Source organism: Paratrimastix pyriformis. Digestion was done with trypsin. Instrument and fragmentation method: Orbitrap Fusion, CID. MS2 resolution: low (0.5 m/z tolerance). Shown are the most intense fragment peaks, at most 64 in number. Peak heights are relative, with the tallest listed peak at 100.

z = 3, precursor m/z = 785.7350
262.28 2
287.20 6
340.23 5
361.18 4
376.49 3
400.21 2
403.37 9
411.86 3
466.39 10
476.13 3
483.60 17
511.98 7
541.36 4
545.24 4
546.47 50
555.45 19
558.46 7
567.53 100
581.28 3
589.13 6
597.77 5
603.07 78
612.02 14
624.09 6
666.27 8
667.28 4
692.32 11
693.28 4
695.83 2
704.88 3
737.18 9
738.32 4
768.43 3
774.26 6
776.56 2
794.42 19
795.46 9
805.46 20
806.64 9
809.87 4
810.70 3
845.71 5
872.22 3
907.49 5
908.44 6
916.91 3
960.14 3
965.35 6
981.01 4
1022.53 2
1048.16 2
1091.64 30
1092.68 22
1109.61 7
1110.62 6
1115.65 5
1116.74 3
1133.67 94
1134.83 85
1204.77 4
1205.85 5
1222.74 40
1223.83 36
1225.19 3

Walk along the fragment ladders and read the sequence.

The precursor has m/z 785.7350 and charge 3+, which gives a neutral mass of 2354.183 Da.

y series from the C-terminal end, starting value H2O + H+ (19.018):
y2 262.28: +243.26 = possibly D + Q, or E + N, or G + W, or R + S
y3 361.18: +98.90 = V
y4 476.13: +114.95 = D
y ion 666.27: +190.14 = an unread stretch
y ion 737.18: +70.91 = A
y ion 794.42: +57.24 = G
y ion 907.49: +113.07 = L/I
y ion 1133.67: +226.18 = possibly E + P, or L/I + L/I
Mass difference, last y ion to MH+: 1221.52 = an unread stretch

In the b series, reading runs from the N-terminus and begins at a proton (1.007):
b ion 545.24: +544.23 = possibly E + W, after taking off the terminal +229.16
b ion 692.32: +147.08 = F
b ion 805.46: +113.14 = L/I
b ion 965.35: +159.89 = C(+57.02)
b ion 1022.53: +57.18 = G
b ion 1109.61: +87.08 = S
b ion 1222.74: +113.13 = L/I

That gives [544.23]FLC(cam)GSL[226.18]LGA[190.14]DV[243.26]; these steps do not settle the rest. Leu and Ile weigh the same, so both are written L.

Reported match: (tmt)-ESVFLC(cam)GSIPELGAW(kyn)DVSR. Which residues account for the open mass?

The gap of 544.23 is (tmt)-ESV, calculated 544.306.
The gap of 226.18 is PE, calculated 226.095.
The gap of 190.14 is W(kyn), calculated 190.074.
The gap of 243.26 is SR, calculated 243.133.
The peptide's calculated mass is 2354.178 Da.

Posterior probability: 90%
Fragment annotation:
262.28  y2+
361.18  y3+
403.37  b5++
476.13  y4+
545.24  b3+
555.45  b8++
567.53  y10++
603.07  b9-H2O++
612.02  b9++
624.09  y11++
666.27  y5+
692.32  b4+
693.28  b4+ 13C
695.83  y13++
737.18  y6+
738.32  y6+ 13C
794.42  y7+
795.46  y7+ 13C
805.46  b5+
806.64  b5+ 13C
809.87  b13++
907.49  y8+
965.35  b6+
1022.53  b7+
1109.61  b8+
1110.62  b8+ 13C
1133.67  y10+
1134.83  y10+ 13C
1222.74  b9+
1223.83  b9+ 13C